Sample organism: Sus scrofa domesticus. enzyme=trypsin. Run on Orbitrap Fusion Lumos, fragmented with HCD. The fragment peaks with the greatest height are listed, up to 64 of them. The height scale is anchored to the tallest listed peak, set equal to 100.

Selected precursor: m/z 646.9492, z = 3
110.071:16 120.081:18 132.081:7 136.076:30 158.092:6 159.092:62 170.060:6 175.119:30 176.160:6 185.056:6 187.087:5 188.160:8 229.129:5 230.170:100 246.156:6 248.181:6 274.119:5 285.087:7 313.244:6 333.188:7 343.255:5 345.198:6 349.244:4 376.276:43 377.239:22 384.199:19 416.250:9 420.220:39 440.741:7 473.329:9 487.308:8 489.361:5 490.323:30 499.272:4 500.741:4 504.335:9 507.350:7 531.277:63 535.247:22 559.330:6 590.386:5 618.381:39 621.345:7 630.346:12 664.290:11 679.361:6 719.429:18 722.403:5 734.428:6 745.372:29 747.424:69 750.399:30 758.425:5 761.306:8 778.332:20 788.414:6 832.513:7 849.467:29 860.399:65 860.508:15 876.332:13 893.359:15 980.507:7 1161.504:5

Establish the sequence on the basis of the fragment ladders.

The precursor has m/z 646.9492 and charge 3+, which gives a neutral mass of 1937.826 Da.

y-ion series, C-terminus onward, starting at 19.018 (water plus a proton):
y1 175.119: +156.101 = R
y2 246.156: +71.037 = A
y3 333.188: +87.032 = S
y4 420.220: +87.032 = S
y5 535.247: +115.027 = a gap consistent with D
y6 664.290: +129.043 = E
y7 778.332: +114.042 = N
y8 893.359: +115.027 = D
Final y -> MH+: 1045.47 = an open gap

b series from the N-terminal end, starting value H+ (1.007):
b1 416.250: +415.243 = W with the terminal +229.16
b2 531.277: +115.027 = D
b3 630.346: +99.069 = V
b4 745.372: +115.026 = D
b5 860.399: +115.027 = D
b7 1161.504: +301.105 = a gap that may be D + W (this step gives no order)

b 860.399 plus y 893.359 differs from the neutral mass plus two protons by 186.08 = W

So far the sequence reads (tmt)-WDVDDWDNE[115.027]SSAR, with masses in place of the unread parts.

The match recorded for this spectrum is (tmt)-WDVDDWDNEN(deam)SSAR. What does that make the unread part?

115.027 = N(deam) (calculated 115.027)
Its calculated mass is 1937.823 Da, and the precursor gives 1937.826.

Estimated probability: 99%
Matched peaks:
ion	m/z
y1-NH3	158.092
imm(W)	159.092
y1	175.119
y2-NH3	229.129
intact tag	230.170
y2	246.156
y3	333.188
b1	416.250
y4	420.220
b2	531.277
y5	535.247
b3	630.346
y6	664.290
b4	745.372
y7-NH3	761.306
y7	778.332
b5	860.399
y8-NH3	876.332
y8	893.359
b7	1161.504